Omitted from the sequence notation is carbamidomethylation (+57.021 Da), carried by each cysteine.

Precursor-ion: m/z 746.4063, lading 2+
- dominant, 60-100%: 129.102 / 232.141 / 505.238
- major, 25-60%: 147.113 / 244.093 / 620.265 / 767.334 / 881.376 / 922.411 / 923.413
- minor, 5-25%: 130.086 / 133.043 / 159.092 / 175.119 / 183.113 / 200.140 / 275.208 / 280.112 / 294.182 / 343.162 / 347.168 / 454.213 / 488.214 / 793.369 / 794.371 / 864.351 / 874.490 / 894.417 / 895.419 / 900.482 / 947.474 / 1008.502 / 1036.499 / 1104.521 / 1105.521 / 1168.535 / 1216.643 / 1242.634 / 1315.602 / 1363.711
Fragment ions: {"y1 +K": 147.11, "y2 +K": 275.21, "y7": 874.49, "y10 +DNL": 1216.64, "y11 +F": 1363.71, "b4": 505.24, "b9": 1104.52, "y1-H2O": 129.10, "y1-NH3": 130.09, "b4-NH3": 488.21, "DNL internal": 343.16, "b9 isotope": 1105.52}
Putative IDs:
  KFDNLIEDEIKK: secure
Modifications: none; Chemical formula: C67H110N16O22; Monoisotopic mass: 1490.7981 Da; Matched intensity: 34%; Bonds covered: 7 of 11; Protein match: Oxidoreductase, aldo/keto reductase family protein (HMPREF0397_1947, D5RFG2); Position in protein: 207-218; Stretches of unproven order: D3-N4, I6-E9

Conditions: The sample material stems from Fusobacterium nucleatum subsp. nucleatum ATCC 23726. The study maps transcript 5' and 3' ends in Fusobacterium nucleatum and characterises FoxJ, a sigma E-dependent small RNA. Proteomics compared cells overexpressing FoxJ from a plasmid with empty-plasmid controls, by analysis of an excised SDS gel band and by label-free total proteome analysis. Experimental condition: strain: ATCC 23726; material: cells; genome: NZ_CP028109.1. Protein digestion was performed with trypsin. Spectra from Orbitrap Fusion, fragmentation method HCD.